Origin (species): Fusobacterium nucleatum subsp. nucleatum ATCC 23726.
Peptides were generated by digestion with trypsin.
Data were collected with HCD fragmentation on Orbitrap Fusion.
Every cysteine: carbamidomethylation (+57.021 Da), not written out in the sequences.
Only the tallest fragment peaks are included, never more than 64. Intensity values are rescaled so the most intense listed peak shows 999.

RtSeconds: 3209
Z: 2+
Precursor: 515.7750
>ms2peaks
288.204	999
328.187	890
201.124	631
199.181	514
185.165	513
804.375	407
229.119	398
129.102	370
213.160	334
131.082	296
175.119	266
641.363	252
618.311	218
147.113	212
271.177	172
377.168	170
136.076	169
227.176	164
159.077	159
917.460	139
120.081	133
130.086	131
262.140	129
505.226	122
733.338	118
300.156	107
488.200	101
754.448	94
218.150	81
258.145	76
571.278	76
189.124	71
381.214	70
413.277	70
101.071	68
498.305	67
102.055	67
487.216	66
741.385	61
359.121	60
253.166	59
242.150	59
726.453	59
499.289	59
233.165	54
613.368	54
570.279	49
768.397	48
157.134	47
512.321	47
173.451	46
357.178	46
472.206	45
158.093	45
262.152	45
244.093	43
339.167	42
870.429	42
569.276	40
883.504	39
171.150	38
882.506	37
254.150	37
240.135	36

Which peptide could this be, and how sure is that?
ILADIQDDK
Conf.: 0.99
Could also be: none

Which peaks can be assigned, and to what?
101.071 imm Q; 129.102 y1-H2O; 130.086 y1-NH3; 147.113 y1; 199.181 a2; 227.176 b2; 262.140 y2; 300.156 internal LAD; 357.178 internal DIQ; 359.121 internal QDD; 377.168 y3; 472.206 internal DIQD; 487.216 y4-H2O; 488.200 y4-NH3; 505.226 y4; 618.311 y5; 733.338 y6; 804.375 y7; 917.460 y8
Probable second peptide in the scan: LRIEELQK, 2+, precursor 514.81. Ions: 512.321 b4; 641.363 b5; 754.448 b6; 882.506 b7